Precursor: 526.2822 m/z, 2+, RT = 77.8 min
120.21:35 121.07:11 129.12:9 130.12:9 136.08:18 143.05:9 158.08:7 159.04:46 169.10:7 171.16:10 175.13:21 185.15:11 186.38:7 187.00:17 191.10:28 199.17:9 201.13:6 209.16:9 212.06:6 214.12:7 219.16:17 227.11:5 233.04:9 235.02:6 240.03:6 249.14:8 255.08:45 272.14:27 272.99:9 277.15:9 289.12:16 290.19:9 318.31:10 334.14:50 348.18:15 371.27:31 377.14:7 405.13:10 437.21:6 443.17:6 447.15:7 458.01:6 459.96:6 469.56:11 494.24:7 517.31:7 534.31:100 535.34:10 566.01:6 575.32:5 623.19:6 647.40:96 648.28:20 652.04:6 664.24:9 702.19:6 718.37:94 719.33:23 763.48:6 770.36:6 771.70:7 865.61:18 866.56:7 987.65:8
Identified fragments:
| m/z | ion |
|---|---|
| 120.21 | imm F |
| 136.08 | imm Y |
| 158.08 | y1-NH3 |
| 159.04 | a2 |
| 169.10 | b2-H2O |
| 175.13 | y1 |
| 187.00 | b2 |
| 272.14 | y2 |
| 334.14 | b3 |
| 371.27 | y3 |
| 377.14 | a4 |
| 405.13 | b4 |
| 534.31 | y4 |
| 535.34 | y4 iso1 |
| 647.40 | y5 |
| 648.28 | y5 iso1 |
| 718.37 | y6 |
| 719.33 | y6 iso1 |
| 865.61 | y7 |
| 866.56 | y7 iso1 |
Assignment: DAFALYVPR
Posterior probability: 0.99
Not ruled out: none
Formula: C50H74N12O13
Share of listed intensity explained: 61%
Bond coverage: 7 of 8
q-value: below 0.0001
Stretches of unproven order: D1-A2

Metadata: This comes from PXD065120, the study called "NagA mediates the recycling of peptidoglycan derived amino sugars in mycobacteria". Organism: Mycolicibacterium smegmatis. Sample details: material: whole cells; medium: Middlebrook 7H9; time: mid-exponential phase (OD600 0.8); genotype: nagA deletion mutant. Protease: trypsin. Acquisition was done on Orbitrap Fusion. Low-resolution MS/MS; allow 0.5 m/z on fragment masses.